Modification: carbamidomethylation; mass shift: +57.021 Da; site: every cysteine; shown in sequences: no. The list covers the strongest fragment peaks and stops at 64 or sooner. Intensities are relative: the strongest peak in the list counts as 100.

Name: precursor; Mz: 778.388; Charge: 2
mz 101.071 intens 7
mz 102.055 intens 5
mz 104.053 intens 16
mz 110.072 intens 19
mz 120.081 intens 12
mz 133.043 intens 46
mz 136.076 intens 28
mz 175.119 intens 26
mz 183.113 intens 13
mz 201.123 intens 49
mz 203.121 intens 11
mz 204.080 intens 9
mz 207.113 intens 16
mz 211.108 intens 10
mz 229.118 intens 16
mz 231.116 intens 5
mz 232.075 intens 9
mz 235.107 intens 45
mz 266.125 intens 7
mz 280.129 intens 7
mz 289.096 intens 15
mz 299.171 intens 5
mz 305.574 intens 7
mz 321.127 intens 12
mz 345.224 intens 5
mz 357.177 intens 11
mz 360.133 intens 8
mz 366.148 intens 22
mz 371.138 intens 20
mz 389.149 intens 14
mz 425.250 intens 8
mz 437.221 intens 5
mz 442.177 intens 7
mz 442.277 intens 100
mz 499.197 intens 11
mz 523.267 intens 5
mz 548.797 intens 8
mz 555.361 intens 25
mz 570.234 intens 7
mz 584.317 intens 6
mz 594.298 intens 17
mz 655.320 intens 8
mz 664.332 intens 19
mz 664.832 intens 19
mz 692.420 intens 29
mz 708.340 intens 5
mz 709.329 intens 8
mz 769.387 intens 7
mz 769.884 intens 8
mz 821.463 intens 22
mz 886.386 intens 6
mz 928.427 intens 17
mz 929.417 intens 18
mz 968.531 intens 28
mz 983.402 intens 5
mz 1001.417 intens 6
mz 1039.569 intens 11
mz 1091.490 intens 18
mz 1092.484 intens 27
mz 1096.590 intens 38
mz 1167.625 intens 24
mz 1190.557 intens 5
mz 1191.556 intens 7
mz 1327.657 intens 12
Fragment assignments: 175.119: y1 +R, 345.224: y3 +GL, 442.277: y4 +P, 555.361: y5 +L, 692.420: y6 +H, 821.463: y7 +E, 968.531: y8 +F, 1039.569: y9 +A, 1096.590: y10 +G, 548.797: y10^2, 1167.625: y11 +A, 584.317: y11^2, 1327.657: y12 +C, 664.332: y12^2, 229.118: b2 +EV, 389.149: b3 +C, 1001.417: b9, 425.250: y4-17, 655.320: y12-18^2, 211.108: b2-18, 371.138: b3-18, 442.177: b4-18, 499.197: b5-18, 570.234: b6-18, 983.402: b9-18, 102.055: a1, 201.123: a2, 769.387: precursor-18^2, 204.080: internal CA-28, 232.075: internal CA, 289.096: internal CAG, 360.133: internal CAGA, 110.072: immonium H, 120.081: immonium F, 133.043: immonium C(cam), 664.832: y12^2 M+1, 769.884: precursor-18^2 M+1
Likeliest peptide: EVCAGAFEHLPGLR (prob. 99%)
Modifications: only the fixed ones | Elemental formula: C68H106N20O20S | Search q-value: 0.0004 | Organism: Mus musculus | Precursor neutral mass: 1554.761 Da | Order not shown by the fragments: E1-V2, G12-L13

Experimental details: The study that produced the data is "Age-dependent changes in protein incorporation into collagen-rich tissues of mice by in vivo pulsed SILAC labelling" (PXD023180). The sample material stems from Mus musculus. The sample: treatment: pulsed SILAC heavy lysine diet. The sample was digested using trypsin. The method of fragmentation was HCD.